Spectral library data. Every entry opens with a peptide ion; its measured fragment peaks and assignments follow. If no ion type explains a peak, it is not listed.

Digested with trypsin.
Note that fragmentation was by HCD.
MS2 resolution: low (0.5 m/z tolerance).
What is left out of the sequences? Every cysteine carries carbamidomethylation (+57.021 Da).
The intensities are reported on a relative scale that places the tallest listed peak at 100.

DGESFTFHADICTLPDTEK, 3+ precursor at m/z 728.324
589.43 100 <y5>
590.41 32 <y5 13C>
173.08 22 <b2>
377.33 20 <y3>
145.10 14 <a2>
963.60 14 <y8>
572.38 13 <y5-NH3>
803.59 12 <y7>
571.41 12 <y5-H2O>
147.15 12 <y1>
302.19 11 <b3>
702.49 11 <y6>
1191.72 9 <y10>
285.17 9 <b3-NH3>
964.60 8 <y8 13C>
1107.60 8 <b10>
276.19 7 <y2>
804.56 7 <y7 13C>
284.21 7 <b3-H2O>
492.34 7 <y4>
1262.84 6 <y11>
1108.56 6 <b10 13C>
1192.75 6 <y10 13C>
700.44 6 <y12++>
1076.66 5 <y9>
573.29 4 <y5-NH3 13C>
685.47 4 <y6-NH3>
378.22 4 <y3 13C>
389.21 3 <b4>
1077.64 3 <y9 13C>
992.51 3 <b9>
Probability correct: 0.99

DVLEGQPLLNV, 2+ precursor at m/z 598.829
187.15 100 <a2>
215.10 82 <b2>
232.20 31 <y2>
439.28 30 <b4-H2O>
328.27 24 <b3>
555.41 18 <y5>
457.32 16 <b4>
300.20 15 <a3>
642.40 13 <b6>
538.38 13 <y5-NH3>
118.08 10 <y1>
197.18 9 <b2-H2O>
440.28 7 <b4-H2O 13C>
739.49 6 <b7>
624.37 5 <b6-H2O>
Probability correct: 0.99

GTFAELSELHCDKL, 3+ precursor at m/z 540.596
672.46 100 <y5>
1001.65 82 <y8>
785.54 77 <y6>
535.41 71 <y4>
288.24 68 <b3-H2O>
260.21 60 <y2>
1002.63 54 <y8 13C>
159.10 47 <b2>
914.59 40 <y7>
654.42 39 <y5-H2O>
673.39 34 <y5 13C>
536.23 26 <y4 13C>
488.29 24 <b5-H2O or y12+++>
786.51 23 <y6 13C>
1114.75 23 <y9>
Probability correct: 0.99